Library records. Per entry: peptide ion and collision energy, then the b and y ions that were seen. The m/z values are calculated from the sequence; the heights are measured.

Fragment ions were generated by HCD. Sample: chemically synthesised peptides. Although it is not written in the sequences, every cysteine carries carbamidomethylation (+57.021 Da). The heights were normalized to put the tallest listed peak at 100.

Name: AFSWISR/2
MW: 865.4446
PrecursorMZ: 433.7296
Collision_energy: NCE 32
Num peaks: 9
175.119 11 y1
219.113 15 b2
262.151 11 y2
281.161 1 y4++
306.145 2 b3
375.235 27 y3
561.314 25 y4
648.346 100 y5
795.415 5 y6

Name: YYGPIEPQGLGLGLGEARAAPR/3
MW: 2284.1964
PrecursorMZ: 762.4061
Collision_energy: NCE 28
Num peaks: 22
175.119 1 y1
321.196 1 y6++
327.134 7 b2
384.155 5 b3
414.228 1 y8++
481.208 1 b4
499.281 2 y10++
555.823 1 y11++
584.333 6 y12++
594.292 2 b5
640.875 1 y13++
641.384 1 y6
669.386 5 y14++
723.335 5 b6
733.415 2 y15++
781.942 100 y16++
846.463 22 y17++
903.005 5 y18++
948.446 1 b8
951.531 10 y19++
980.042 34 y20++
1061.574 2 y21++

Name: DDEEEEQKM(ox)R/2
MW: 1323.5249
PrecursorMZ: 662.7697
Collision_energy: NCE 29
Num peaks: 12
175.119 41 y1
231.061 73 b2
322.154 19 y2
360.104 62 b3
483.221 47 y7++
489.146 55 b4
547.743 100 y8++
578.308 41 y4
605.256 60 y9++
707.350 51 y5
836.393 71 y6
965.436 39 y7

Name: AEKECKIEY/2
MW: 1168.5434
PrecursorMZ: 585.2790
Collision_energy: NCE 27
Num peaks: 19
182.081 30 y1
201.087 37 b2
311.124 13 y2
329.182 7 b3
373.679 7 b6++
424.208 5 y3
430.221 12 b7++
458.225 20 b4
485.239 100 y7++
494.742 79 b8++
549.760 16 y8++
552.303 10 y4
618.255 15 b5
712.333 22 y5
746.350 31 b6
841.376 48 y6
859.434 50 b7
969.471 42 y7
988.477 20 b8

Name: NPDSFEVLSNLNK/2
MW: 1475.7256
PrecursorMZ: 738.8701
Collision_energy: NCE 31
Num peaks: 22
147.113 24 y1
212.103 40 b2
261.156 55 y2
327.130 14 b3
374.240 21 y3
414.162 18 b4
488.283 28 y4
561.230 6 b5
575.315 81 y5
681.849 35 y12++
688.399 100 y6
787.467 70 y7
789.341 11 b7
902.425 3 b8
916.510 90 y8
989.457 3 b9
1063.578 47 y9
1103.500 3 b10
1150.610 47 y10
1216.584 2 b11
1265.637 28 y11
1362.690 3 y12

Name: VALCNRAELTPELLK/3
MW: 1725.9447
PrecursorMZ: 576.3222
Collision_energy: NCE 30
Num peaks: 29
147.113 10 y1
171.113 33 b2
187.144 1 y3++
260.197 9 y2
284.197 2 b3
300.192 3 y5++
350.716 1 y6++
357.689 1 b6++
373.281 6 y3
393.208 1 b7++
457.729 2 b8++
502.324 1 y4
514.271 1 b9++
564.795 1 b10++
585.348 1 y10++
599.376 22 y5
642.370 13 y11++
677.843 1 b12++
700.424 6 y6
714.372 3 b6
722.385 57 y12++
778.927 100 y13++
813.508 5 y7
814.445 75 y14++
914.451 4 b8
942.551 2 y8
1013.588 2 y9
1027.535 1 b9
1128.583 1 b10

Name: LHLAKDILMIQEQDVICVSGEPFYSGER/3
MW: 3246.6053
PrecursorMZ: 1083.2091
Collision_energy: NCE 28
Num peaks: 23
175.119 33 y1
251.150 42 b2
364.234 20 b3
435.271 8 b4
448.215 21 y4
611.278 13 y5
638.876 9 b11++
758.347 12 y6
791.477 20 b7
824.940 32 b14++
855.400 99 y7
904.561 23 b8
984.442 14 y8
1035.602 34 b9
1041.464 45 y9
1128.496 100 y10
1148.686 38 b10
1227.564 25 y11
1285.617 9 y22++
1387.595 56 y12
1472.733 11 b26++
1500.679 40 y13
1599.747 11 y14

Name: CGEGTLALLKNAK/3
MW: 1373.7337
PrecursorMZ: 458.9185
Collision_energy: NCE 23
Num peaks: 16
147.113 37 y1
218.059 21 b2
332.193 5 y3
343.732 15 y6++
347.102 22 b3
379.250 9 y7++
435.792 21 y8++
460.288 35 y4
486.316 7 y9++
514.827 100 y10++
573.372 28 y5
579.348 70 y11++
607.859 75 y12++
686.456 22 y6
689.292 6 b7
757.493 11 y7

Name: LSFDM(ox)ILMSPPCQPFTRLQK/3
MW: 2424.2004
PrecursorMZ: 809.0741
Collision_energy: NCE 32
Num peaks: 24
147.113 9 y1
201.123 8 b2
275.171 2 y2
388.255 2 y3
445.266 4 y7++
463.219 5 b4
610.254 5 b5
637.837 9 y10++
645.404 2 y5
686.364 100 y11++
723.338 5 b6
729.880 27 y12++
795.400 12 y13++
851.942 15 y14++
889.525 36 y7
908.484 5 y15++
1017.584 5 y8
1039.515 5 y17++
1113.049 2 y18++
1156.565 3 y19++
1177.615 3 y9
1274.667 13 y10
1371.720 10 y11
1458.752 3 y12

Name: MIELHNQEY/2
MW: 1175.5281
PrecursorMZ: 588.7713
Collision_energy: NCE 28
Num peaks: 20
182.081 95 y1
245.132 100 b2
311.124 8 y2
369.684 3 b6++
374.174 26 b3
433.713 25 b7++
439.182 2 y3
466.709 2 y7++
487.258 3 b4
498.234 29 b8++
523.251 4 y8++
553.225 7 y4
624.317 13 b5
690.284 25 y5
738.360 13 b6
803.368 22 y6
866.419 33 b7
932.411 99 y7
995.461 43 b8
1045.495 28 y8